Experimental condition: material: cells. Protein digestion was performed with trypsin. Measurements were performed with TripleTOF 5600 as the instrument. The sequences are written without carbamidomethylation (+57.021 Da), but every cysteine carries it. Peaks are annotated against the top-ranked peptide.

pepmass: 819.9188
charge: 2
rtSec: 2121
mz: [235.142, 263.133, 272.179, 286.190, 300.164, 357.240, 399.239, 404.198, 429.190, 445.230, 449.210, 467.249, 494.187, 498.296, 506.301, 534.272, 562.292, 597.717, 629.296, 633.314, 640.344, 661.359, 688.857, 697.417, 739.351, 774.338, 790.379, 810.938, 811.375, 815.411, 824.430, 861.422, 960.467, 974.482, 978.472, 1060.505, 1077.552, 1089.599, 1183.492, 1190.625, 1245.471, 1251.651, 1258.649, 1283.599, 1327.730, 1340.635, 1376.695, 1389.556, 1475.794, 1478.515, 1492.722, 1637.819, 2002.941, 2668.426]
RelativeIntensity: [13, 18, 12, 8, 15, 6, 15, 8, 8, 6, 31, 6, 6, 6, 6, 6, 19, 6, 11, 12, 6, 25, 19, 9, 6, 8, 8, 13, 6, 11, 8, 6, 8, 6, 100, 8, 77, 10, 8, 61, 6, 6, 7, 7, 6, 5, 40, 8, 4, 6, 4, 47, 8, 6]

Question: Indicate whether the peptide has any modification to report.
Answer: No modification to report.

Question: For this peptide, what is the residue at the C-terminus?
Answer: Lysine (K).

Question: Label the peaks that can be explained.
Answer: 357.240 y3+ +PLK, 815.411 y7+, 978.472 y8+ +Y, 1077.552 y9+ +V, 1190.625 y10+ +L, 1376.695 y11+ +W, 688.857 y11++, 263.133 b2+ +YV, 449.210 b3+ +W, 562.292 b4+ +L, 661.359 b5+ +V, 824.430 b6+ +Y, 1492.722 b12+, 960.467 y8-H2O+, 1060.505 y9-NH3+, 235.142 a2+, 300.164 internal WL, 498.296 internal VWLV

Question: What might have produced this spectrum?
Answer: YVWLVYEQNSPLK
Estimated confidence: 99%
Alternative assignments: nothing close

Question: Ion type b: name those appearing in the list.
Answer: b2, b3, b4, b5, b6 and b12.

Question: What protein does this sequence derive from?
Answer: Phosphatidylethanolamine-binding protein 1 (Cadr_000028068, A0A5N4C8W3), residues 29 to 41.

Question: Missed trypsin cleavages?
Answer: No missed sites.

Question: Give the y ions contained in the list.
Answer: y3, y7, y8, y9, y10 and y11.